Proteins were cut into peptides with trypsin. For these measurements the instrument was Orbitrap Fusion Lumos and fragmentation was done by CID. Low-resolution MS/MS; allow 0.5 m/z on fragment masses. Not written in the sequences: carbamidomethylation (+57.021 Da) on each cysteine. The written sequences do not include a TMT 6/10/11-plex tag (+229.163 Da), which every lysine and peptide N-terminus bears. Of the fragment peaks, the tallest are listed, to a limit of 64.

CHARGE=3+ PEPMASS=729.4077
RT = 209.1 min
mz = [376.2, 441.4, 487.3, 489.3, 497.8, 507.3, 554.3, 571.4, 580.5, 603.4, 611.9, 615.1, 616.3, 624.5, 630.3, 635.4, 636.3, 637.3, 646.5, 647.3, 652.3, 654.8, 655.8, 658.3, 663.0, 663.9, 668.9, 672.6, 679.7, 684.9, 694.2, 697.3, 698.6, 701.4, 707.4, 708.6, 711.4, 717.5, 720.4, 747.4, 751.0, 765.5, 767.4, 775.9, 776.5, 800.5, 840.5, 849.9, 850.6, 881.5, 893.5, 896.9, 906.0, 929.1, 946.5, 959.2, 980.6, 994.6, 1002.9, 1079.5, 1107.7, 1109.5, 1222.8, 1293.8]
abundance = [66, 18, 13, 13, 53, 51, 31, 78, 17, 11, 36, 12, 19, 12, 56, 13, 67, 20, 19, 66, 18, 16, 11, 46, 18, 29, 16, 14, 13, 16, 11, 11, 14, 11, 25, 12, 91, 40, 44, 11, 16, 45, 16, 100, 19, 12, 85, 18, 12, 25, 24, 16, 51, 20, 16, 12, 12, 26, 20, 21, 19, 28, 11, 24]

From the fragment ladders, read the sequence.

Neutral precursor mass: 2185.201 Da, from m/z 729.4077 at charge 3+.

Take water plus a proton (19.018) as the start and read the y series from the C-terminus:
y1 376.2: +357.2 = K(+229.16)
y2 507.3: +131.1 = M
y3 636.3: +129.0 = E
y4 765.5: +129.2 = E
y5 893.5: +128.0 = Q
y 1079.5: +186.0 = tentatively W, or A + D, or E + G, or S + V, order unknown
Spacing between the final y ion and MH+: 1106.7 = an unread stretch

b ladder, starting at 1.007 for a proton, read from the N-terminus:
b 571.4: +570.4 = an unread stretch
b 767.4: +196.0 = tentatively P + V, order unknown
b 881.5: +114.1 = N
b 994.6: +113.1 = L/I
b 1107.7: +113.1 = L/I
b 1222.8: +115.1 = D
b 1293.8: +71.0 = A

Together the steps give <570.4><196.0>NLLDAQEEMK, with each open stretch written as its mass. Any L could be I.

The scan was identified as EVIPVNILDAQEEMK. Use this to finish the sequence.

The gap of 570.4 is [TMT6plex]-EVI, calculated 570.358.
The gap of 196.0 is PV, calculated 196.121.
Total: 2185.207 Da calculated, 2185.201 Da from the precursor.

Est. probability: 99%
Fragment matches:
* 376.2 = y1
* 507.3 = y2
* 636.3 = y3
* 765.5 = y4
* 893.5 = y5
* 1079.5 = y7
* 571.4 = b3
* 767.4 = b5
* 881.5 = b6
* 994.6 = b7
* 497.8 = b7^2+
* 1107.7 = b8
* 554.3 = b8^2+
* 1222.8 = b9
* 611.9 = b9^2+
* 1293.8 = b10
* 647.3 = b10^2+
* 711.4 = b11^2+
* 775.9 = b12^2+
* 840.5 = b13^2+
* 906.0 = b14^2+
* 747.4 = y4-H2O
* 946.5 = y6-H2O
* 637.3 = y3 M+1